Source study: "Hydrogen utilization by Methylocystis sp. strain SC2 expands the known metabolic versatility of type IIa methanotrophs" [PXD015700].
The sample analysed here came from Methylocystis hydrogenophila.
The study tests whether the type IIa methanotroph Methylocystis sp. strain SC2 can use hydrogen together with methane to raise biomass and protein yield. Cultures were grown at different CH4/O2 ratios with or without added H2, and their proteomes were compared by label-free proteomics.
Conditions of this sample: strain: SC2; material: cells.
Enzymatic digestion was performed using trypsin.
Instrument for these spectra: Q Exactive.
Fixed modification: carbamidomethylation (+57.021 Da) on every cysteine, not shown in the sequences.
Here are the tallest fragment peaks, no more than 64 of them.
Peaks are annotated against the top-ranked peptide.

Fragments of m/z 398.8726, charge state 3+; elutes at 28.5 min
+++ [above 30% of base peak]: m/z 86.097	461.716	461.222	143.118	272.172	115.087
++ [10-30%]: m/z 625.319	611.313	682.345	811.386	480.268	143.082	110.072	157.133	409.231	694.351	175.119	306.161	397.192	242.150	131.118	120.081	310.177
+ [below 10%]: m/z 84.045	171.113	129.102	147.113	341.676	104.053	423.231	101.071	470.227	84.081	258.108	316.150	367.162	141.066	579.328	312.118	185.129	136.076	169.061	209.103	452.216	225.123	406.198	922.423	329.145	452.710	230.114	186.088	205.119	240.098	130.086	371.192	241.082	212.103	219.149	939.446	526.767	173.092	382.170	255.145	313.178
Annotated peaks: 84.045 -> imm(E-H2O); 86.097 -> imm(L/I); 101.071 -> imm(Q); 104.053 -> imm(M); 110.072 -> imm(H); 115.087 -> a2; 143.082 -> b2; 157.133 -> int AI-CO; 175.119 -> y1; 185.129 -> int AI; 205.119 -> y3^2; 209.103 -> int AH; 230.114 -> int QE-CO; 240.098 -> int QE-H2O; 242.150 -> int IQ; 255.145 -> y2-NH3; 258.108 -> int QE; 272.172 -> y2; 306.161 -> y5^2; 329.145 -> int QEA; 341.676 -> y6^2; 371.192 -> int IQE; 397.192 -> y7-H2O^2; 406.198 -> y7^2; 409.231 -> y3; 461.222 -> y8-H2O^2; 461.716 -> y8-NH3^2; 470.227 -> y8^2; 480.268 -> y4; 526.767 -> y9^2; 611.313 -> y5; 682.345 -> y6; 811.386 -> y7; 922.423 -> y8-NH3; 939.446 -> y8
Best match: AAIQEAMAHPR, 0.99
Mods: none
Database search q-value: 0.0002
Protein: DNA topoisomerase 1 (topA, A0A3G8M1L3)
Observed mass: 1193.596 Da